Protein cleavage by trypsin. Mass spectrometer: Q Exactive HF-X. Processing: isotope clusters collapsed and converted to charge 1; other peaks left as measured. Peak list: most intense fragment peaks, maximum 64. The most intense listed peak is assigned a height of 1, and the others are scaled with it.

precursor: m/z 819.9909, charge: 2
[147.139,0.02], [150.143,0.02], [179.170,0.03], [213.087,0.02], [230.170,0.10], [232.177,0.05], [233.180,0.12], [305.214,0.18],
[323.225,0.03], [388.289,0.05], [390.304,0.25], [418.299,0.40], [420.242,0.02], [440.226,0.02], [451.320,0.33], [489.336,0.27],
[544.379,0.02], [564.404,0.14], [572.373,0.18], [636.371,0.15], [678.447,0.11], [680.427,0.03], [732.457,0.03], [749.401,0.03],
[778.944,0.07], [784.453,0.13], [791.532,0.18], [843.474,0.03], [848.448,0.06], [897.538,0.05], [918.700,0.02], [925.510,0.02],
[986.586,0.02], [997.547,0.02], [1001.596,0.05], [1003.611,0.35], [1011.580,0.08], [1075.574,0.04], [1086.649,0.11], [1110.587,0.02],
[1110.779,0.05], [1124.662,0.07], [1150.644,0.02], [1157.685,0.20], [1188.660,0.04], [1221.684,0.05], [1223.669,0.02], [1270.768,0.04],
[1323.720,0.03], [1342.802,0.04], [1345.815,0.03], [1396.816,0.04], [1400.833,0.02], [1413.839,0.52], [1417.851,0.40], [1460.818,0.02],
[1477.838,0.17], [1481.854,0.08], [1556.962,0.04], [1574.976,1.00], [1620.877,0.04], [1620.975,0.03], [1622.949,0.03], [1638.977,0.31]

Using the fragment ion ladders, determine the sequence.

For precursor m/z 819.9909 and charge 2+: neutral mass 1637.967 Da.

y series, read from the C-terminus, beginning at water plus a proton (19.018):
y1 451.320: +432.302 = K(+304.21)
y2 564.404: +113.084 = L/I
y3 678.447: +114.043 = N
y4 791.532: +113.085 = L/I
y6 1003.611: +212.079 = perhaps D + P (order unknown)
y7 1150.644: +147.033 = M(+15.99)
y8 1221.684: +71.040 = A
Intact peptide (MH+) less the final y ion: 417.29 = L/I with the terminal +304.21

The b ions, taken from the N-terminus, build up from a proton (1.007):
b1 418.299: +417.292 = L/I with the terminal +304.21
b2 489.336: +71.037 = A
b3 636.371: +147.035 = M(+15.99)
b5 848.448: +212.077 = perhaps D + P (order unknown)
b7 1075.574: +227.126 = perhaps A + R, or L/I + N, or Q + V (order unknown)
b8 1188.660: +113.086 = L/I
Final b -> MH+ less water: 432.30 = K(+304.21)

Sequence with mass gaps: [+304.2071]-LAM[+15.9949]{212.077}LNLK[+304.2071]. L = Leu or Ile.

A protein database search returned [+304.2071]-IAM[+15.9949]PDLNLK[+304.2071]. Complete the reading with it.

The gap of 212.077 is PD, calculated 212.080.
The whole peptide comes to 1637.967 Da, against 1637.967 measured.

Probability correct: 0.99
Fragment ions:
305.21 → intact tag
390.30 → a1
418.30 → b1
451.32 → y1
489.34 → b2
564.40 → y2
572.37 → b3-CH4SO
636.37 → b3
678.45 → y3
784.45 → b5-CH4SO
791.53 → y4
848.45 → b5
897.54 → b6-CH4SO
986.59 → y6-NH3
1003.61 → y6
1011.58 → b7-CH4SO
1075.57 → b7
1086.65 → y7-CH4SO
1124.66 → b8-CH4SO
1150.64 → y7
1157.69 → y8-CH4SO
1188.66 → b8
1221.68 → y8
1638.98 → precursor